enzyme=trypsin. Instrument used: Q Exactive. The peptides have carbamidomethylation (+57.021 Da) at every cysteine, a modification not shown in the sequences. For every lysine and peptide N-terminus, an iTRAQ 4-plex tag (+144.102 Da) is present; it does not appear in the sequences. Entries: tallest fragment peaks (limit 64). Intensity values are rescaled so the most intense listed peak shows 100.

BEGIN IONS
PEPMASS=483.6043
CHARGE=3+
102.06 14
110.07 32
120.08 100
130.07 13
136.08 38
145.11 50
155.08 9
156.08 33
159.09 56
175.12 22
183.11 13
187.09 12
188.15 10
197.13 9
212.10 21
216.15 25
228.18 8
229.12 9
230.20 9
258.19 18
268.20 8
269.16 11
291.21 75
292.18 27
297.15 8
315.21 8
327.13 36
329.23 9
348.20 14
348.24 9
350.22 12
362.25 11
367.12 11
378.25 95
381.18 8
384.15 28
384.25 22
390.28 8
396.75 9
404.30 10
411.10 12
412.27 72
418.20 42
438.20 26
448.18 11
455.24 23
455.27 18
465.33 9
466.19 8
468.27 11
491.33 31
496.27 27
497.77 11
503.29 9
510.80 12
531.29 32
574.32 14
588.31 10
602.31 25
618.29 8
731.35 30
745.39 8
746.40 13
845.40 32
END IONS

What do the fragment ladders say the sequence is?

The neutral mass is 1447.791 Da for the 3+ precursor at m/z 483.6043.

From a start of water plus a proton (19.018), the y ions read from the C-terminal end:
y1 291.21: +272.19 = K(+144.10)
y2 378.25: +87.04 = S
y3 491.33: +113.08 = L/I
From the last y ion to the intact peptide (MH+): 957.47 = a stretch of undetermined residues

b ions read from the N-terminal end; the starting point is a proton (1.007):
b1 292.18: +291.17 = F with the terminal +144.10
b2 455.24: +163.06 = Y
b3 602.31: +147.07 = F
b4 731.35: +129.04 = E
b5 845.40: +114.05 = N

Joining the ladders at b 845.40 and y 491.33: 113.08 = L/I

Peptide matched to the spectrum: FYFENLLSK, computed mass 1447.795 Da. The masses do not tell L from I, so that choice is not read from the ladders.

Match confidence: 99%
Peak annotations: y1 291.21; y2 378.25; y3 491.33; b1 292.18; b2 455.24; b3 602.31; b4 731.35; b5 845.40; a3 574.32; E immonium 102.06; F immonium 120.08; Y immonium 136.08; intact tag 145.11